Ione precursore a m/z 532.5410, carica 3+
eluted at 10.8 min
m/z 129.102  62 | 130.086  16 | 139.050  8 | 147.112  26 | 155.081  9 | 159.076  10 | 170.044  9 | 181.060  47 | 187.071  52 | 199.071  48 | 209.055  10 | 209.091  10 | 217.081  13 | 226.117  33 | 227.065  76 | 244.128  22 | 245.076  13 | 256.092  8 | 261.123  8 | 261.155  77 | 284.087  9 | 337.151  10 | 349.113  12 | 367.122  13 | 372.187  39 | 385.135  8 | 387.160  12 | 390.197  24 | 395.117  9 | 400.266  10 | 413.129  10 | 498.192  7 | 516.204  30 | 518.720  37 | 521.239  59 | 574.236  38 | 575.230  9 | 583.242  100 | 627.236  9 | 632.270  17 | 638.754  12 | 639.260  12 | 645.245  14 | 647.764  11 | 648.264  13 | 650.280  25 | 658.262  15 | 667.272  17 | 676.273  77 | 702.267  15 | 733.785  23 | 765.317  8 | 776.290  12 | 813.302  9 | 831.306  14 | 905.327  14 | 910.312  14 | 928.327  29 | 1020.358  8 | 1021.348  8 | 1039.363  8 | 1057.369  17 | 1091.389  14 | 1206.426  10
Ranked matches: {"EDGEERDDEMENK": "99%"}
Precursor mass error: -2.6 ppm | Matched intensity: 72% | Bonds covered: 11 of 12 | Taxon: Homo sapiens
Peak annotations: 147.112 y1 | 261.155 y2 | 390.197 y3 | 521.239 y4 | 261.123 y4++ | 650.280 y5 | 518.720 y8++ | 583.242 y9++ | 647.764 y10++ | 676.273 y11++ | 733.785 y12++ | 245.076 b2 | 831.306 b7 | 1206.426 b10 | 129.102 y1-H2O | 130.086 y1-NH3 | 244.128 y2-NH3 | 372.187 y3-H2O | 632.270 y5-H2O | 574.236 y9-H2O++ | 638.754 y10-H2O++ | 667.272 y11-H2O++ | 227.065 b2-H2O | 284.087 b3-H2O | 413.129 b4-H2O | 813.302 b7-H2O | 928.327 b8-H2O | 1057.369 b9-H2O | 217.081 a2 | 159.076 internal GE-CO | 187.071 internal GE | 387.160 internal RDD | 516.204 internal ERDD | 639.260 y10-H2O++ iso1 | 648.264 y10++ iso1

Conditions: Material from Homo sapiens was analysed. Recorded for this sample: strain: K562; treatment: none (nuclear proteome); extract: nuclear extract, FASP digest; method: label-free, SAX fractionation; fraction: SAX pH 3. The proteins were cleaved with trypsin. The experiment used HCD for fragmentation.